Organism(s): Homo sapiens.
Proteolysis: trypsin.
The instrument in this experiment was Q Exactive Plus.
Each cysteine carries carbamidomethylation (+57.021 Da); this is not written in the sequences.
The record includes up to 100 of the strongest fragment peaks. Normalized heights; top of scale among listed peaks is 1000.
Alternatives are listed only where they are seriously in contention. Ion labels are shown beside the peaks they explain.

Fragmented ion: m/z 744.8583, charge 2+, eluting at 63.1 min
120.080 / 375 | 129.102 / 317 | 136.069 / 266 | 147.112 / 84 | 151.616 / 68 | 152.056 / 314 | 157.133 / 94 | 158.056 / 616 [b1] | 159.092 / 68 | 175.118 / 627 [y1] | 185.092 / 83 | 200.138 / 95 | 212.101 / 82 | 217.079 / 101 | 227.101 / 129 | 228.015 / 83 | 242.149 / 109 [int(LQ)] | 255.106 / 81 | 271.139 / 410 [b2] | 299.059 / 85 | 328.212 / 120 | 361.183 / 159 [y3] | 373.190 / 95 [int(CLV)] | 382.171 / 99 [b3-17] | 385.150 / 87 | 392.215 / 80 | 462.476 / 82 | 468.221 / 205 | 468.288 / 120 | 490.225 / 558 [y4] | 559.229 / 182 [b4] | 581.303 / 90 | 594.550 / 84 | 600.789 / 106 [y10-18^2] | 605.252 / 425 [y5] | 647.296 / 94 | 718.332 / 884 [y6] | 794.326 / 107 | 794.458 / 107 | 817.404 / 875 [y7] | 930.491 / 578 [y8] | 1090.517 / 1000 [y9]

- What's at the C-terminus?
  R, arginine.

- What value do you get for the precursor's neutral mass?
  1487.702 Da. Working: subtract the proton mass 1.00728 from the m/z, then multiply by 2.

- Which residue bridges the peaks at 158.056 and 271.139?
  The interval measures 113.083 and matches leucine or isoleucine (L/I), residue mass 113.084.

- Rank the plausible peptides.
  [+43.0058]-NLQCLVIDEADR
Confidence in the match: 90%

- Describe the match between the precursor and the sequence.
  theoretical_mz=744.8592; error=-1.2 ppm.

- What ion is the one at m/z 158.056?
  m/z 158.056 is labelled b1, which refers to the first residue (N), charge 1+.